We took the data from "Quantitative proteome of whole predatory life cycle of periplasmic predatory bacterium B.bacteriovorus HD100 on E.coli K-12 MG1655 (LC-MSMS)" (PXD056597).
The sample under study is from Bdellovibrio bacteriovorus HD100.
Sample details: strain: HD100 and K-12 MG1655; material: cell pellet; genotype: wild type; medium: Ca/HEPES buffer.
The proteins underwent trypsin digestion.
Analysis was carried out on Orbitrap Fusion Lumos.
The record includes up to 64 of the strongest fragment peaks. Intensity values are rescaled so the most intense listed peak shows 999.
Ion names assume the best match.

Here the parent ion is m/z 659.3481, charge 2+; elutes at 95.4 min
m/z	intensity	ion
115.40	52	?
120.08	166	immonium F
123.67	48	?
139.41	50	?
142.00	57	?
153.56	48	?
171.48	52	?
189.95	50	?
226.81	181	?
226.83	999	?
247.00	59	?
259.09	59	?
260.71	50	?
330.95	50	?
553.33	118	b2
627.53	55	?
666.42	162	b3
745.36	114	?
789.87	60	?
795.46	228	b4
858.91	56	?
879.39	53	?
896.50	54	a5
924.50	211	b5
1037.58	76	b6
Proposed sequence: (tmtpro)-TFLEELFD (0.98)
PTMs: a TMTpro tag on the N-terminus
Precursor mass error: -0.6 ppm
Bond coverage: 5 of 7
Protein match: Transcription factor zinc-finger domain-containing protein (Bd3657, Q6MH95)
Position in protein: 98-105
Species: Bdellovibrio bacteriovorus